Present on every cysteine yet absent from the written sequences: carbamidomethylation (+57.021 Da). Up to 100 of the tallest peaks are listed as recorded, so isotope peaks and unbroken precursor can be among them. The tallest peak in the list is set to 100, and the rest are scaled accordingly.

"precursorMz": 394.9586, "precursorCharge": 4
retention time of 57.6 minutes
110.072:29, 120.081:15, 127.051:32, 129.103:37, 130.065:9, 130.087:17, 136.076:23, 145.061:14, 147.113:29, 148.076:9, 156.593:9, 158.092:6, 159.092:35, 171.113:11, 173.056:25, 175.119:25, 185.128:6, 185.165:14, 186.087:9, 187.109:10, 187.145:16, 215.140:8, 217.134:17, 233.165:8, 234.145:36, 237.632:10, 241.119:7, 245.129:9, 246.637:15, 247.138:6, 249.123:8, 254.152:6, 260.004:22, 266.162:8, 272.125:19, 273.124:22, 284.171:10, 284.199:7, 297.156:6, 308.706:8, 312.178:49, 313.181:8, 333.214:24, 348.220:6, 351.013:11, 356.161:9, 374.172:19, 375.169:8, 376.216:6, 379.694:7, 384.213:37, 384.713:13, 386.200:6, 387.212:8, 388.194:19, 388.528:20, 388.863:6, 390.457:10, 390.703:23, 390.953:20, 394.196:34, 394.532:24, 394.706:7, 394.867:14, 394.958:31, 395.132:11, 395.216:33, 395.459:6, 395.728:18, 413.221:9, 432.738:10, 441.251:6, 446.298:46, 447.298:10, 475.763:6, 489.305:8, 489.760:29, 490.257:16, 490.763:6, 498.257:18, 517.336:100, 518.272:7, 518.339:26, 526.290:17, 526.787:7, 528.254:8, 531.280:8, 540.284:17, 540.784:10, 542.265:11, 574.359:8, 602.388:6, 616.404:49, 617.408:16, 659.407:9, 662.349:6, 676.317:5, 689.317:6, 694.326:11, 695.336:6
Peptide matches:
1. ERPIRDPNTWHR | 0.99
Modified residues: none
Elemental formula: C68H105N25O19
Theoretical neutral mass: 1575.8019 Da
Matched intensity: 25%
Bonds covered: 6 of 11
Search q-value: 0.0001
Measured neutral mass: 1575.805 Da
Order not shown by the fragments: E1-D6
Marked peaks: 110.072 is Imm-H | 156.593 is y2++ | 158.092 is y1-NH3+ | 159.092 is Imm-W | 175.119 is y1+ | 241.119 is y3-NH3++ | 312.178 is y2+ | 313.181 is y2+ M+1 | 384.213 is b6++ | 384.713 is b6++ M+1 | 390.457 is parent-H2O++++ | 390.703 is parent-NH3++++ | 390.953 is parent-NH3++++ M+1 | 394.958 is parent++++ | 432.738 is b7++ | 489.760 is b8++ | 498.257 is y3+ | 531.280 is b9-H2O++ | 540.284 is b9++ | 540.784 is b9++ M+1
Further peaks fit a co-eluting peptide: GDVALVSK, 2+, precursor 394.73. Ions: 147.113 is y1+ | 173.056 is b2+ | 234.145 is y2+ | 272.125 is b3+ | 333.214 is y3+ | 446.298 is y4+ | 517.336 is y5+ | 616.404 is y6+

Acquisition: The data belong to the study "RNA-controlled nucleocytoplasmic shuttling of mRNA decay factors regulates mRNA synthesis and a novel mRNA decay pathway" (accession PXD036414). Sample: Saccharomyces cerevisiae. Sample details: treatment: anti-FLAG pull-down (bait Xrn1-FLAG); extract: SDS-PAGE in-gel tryptic digest. The proteins were cleaved with trypsin. The spectra come from Q Exactive, and fragmentation was by HCD.